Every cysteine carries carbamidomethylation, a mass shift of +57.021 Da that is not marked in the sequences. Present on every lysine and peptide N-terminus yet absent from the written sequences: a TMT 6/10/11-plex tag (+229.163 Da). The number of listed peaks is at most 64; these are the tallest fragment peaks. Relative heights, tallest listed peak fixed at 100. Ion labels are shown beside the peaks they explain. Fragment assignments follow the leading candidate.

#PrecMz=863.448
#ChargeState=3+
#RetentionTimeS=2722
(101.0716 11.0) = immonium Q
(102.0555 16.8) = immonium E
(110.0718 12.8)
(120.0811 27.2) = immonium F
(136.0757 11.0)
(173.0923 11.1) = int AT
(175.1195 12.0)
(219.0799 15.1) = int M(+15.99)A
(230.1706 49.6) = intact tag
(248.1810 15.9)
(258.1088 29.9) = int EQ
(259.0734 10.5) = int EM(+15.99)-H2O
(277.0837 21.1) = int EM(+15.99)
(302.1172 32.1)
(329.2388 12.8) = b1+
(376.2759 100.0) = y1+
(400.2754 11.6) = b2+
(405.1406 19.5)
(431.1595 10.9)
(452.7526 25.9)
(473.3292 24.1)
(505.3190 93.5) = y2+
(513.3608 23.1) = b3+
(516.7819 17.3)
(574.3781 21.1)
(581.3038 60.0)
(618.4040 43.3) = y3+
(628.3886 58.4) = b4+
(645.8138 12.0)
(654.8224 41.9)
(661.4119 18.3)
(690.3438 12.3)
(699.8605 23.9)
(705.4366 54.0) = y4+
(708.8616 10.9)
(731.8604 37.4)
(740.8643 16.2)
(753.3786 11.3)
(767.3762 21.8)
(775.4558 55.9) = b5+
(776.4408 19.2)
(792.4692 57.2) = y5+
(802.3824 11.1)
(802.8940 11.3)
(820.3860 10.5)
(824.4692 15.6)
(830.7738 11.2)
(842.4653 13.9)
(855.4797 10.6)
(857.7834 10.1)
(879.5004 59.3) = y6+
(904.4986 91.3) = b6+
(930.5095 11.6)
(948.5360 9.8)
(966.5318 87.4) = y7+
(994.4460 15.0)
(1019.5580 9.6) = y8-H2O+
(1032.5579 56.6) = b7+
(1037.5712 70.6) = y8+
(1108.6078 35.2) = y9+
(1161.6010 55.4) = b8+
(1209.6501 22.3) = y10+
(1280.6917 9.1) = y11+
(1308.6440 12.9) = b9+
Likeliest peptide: VALDFEQEM(+15.99)ATAASSSSLEK (confident)
Modifications: oxidation on M9
Molecular formula: C105[13C]8H184N24[15N]2O40S
Explained intensity: 66%
Bonds covered: 19 of 19
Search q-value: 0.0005
Peptide ends: one end was not made by the enzyme

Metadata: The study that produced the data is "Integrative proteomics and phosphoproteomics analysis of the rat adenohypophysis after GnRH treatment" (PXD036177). Species sampled: Rattus norvegicus. Peptides were produced with trypsin as the protease. Acquisition details: instrument Q Exactive HF, fragmentation HCD.